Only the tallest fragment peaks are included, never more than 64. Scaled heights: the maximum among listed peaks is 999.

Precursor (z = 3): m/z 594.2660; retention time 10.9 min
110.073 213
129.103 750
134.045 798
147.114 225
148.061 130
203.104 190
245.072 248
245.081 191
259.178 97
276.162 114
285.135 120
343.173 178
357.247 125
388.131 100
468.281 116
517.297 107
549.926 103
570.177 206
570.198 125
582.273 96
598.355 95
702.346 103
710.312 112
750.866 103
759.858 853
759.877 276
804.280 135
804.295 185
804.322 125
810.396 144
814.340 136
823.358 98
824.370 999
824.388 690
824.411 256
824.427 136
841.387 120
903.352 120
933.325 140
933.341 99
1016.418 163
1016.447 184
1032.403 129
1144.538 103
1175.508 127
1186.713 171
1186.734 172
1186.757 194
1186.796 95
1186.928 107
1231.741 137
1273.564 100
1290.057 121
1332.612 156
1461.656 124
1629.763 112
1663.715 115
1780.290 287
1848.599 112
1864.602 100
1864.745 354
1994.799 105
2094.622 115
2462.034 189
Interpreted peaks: 824.370 [b15++], 759.858 [b14++], 134.045 [y1], 110.073 [imm(H)], 245.081 [y2-H2O], 1663.715 [y15-H2O], 702.346 [b13++], 598.355 [b6-H2O]
Leading candidate: VSSTKLVSFHDDSDED
Confidence in the match: strong
Formula: C74H113N19O32
Monoisotopic mass: 1779.7799 Da
Explained intensity: 26%
Bond coverage: 3 of 15
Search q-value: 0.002
Order taken from the database: V1-S13

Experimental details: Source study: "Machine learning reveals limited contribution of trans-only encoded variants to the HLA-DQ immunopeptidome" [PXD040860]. Biological source: Homo sapiens. The sample: run type: fraction series; strain: IHW09004; material: HLA-homozygous B lymphoblastoid cells; medium: RPMI with 15% fetal bovine serum and sodium pyruvate; extract: HLA-DQ-bound peptides (SPVL3 antibody affinity eluate); fraction: RP-HPLC fraction 18. The peptides were analyzed without enzymatic digestion. The measurements were made on TripleTOF 5600.